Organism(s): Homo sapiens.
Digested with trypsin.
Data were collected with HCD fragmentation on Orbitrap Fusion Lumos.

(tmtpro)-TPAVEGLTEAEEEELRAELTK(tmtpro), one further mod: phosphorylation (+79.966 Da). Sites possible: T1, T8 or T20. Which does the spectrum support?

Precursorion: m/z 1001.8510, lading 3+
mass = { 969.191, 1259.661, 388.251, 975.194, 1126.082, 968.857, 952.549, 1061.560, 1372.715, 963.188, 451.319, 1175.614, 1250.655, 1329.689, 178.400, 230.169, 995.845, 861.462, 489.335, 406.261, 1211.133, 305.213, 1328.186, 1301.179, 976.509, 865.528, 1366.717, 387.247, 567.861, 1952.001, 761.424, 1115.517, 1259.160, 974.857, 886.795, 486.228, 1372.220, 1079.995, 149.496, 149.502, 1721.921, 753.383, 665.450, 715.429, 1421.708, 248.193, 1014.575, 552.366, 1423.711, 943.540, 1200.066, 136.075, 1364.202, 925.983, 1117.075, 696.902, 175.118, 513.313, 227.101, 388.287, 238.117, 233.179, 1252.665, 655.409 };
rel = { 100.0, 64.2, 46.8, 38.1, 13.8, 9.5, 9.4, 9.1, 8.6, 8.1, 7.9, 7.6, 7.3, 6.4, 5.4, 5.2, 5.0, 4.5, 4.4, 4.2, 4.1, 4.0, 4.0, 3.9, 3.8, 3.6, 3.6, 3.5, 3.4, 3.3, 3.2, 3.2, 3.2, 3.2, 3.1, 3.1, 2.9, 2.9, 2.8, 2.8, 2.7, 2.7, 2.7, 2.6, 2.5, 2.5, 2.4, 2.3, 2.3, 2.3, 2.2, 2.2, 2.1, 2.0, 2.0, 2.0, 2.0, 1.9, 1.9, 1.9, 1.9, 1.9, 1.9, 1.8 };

(tmtpro)-T(ph)PAVEGLTEAEEEELRAELTK(tmtpro), with T1 as the site. Judged by y16^2 at 1061.560, y17^2 at 1126.082 and y20^2 at 1259.661, the fit is to T1 and not to T8. ion(s): y16^2 at 1061.560, y17^2 at 1126.082 and y20^2 at 1259.661 | fits: T1 | does not fit: T20.

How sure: 0.99
Assignments: 451.319: y1, 552.366: y2, 665.450: y3, 865.528: y5, 567.861: y7^2, 696.902: y9^2, 761.424: y10^2, 1721.921: y12, 861.462: y12^2, 925.983: y13^2, 1952.001: y14, 976.509: y14^2, 1061.560: y16^2, 1126.082: y17^2, 1175.614: y18^2, 1211.133: y19^2, 1259.661: y20^2, 486.228: b1, 753.383: b4, 1117.075: y17-18^2, 1250.655: y20-18^2, 655.409: b4-98, 969.191: p-98^3, 995.845: p-18^3, 305.213: tag ion